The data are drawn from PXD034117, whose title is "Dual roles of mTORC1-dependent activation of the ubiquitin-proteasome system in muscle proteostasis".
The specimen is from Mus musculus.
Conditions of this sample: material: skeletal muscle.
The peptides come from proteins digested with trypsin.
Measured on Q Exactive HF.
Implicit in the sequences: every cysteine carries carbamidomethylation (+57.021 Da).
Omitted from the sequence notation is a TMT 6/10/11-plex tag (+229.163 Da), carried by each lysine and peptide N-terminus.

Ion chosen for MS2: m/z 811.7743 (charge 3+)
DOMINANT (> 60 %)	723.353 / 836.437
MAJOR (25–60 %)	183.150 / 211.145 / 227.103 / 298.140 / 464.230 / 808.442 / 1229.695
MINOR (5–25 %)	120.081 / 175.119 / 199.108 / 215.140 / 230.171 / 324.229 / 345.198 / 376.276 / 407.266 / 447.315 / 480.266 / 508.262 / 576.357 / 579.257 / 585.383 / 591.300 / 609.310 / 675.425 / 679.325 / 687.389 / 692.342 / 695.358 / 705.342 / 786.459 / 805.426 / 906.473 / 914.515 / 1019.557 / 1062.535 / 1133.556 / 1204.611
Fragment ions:
  175.119 y1
  183.150 int. LP-CO
  199.108 int. PE-CO
  211.145 int. LP
  215.140 int. LT
  227.103 int. PE
  230.171 whole tag
  298.140 int. PEA
  324.229 int. PLL
  345.198 b1
  464.230 y4
  480.266 a2
  508.262 b2
  579.257 y5
  591.300 b3-H2O
  609.310 b3
  692.342 y6
  695.358 a4
  705.342 b4-H2O
  723.353 b4
  805.426 y7
  808.442 a5
  836.437 b5
  906.473 y8
  1019.557 y9
  1062.535 b7
  1204.611 b9
  1229.695 y11
Proposed peptide: DYTNLPEAAPLLTILDMSAR, almost certain, 99%
Calculated monoisotopic mass: 2432.2824 Da | Backbone bonds with an ion: 14 of 19 | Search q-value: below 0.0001 | Source protein: Nucleoredoxin (Nxn, P97346) | Species: Mus musculus | Residues whose order the peaks leave open: P6-E7, P10-L11, M17-A19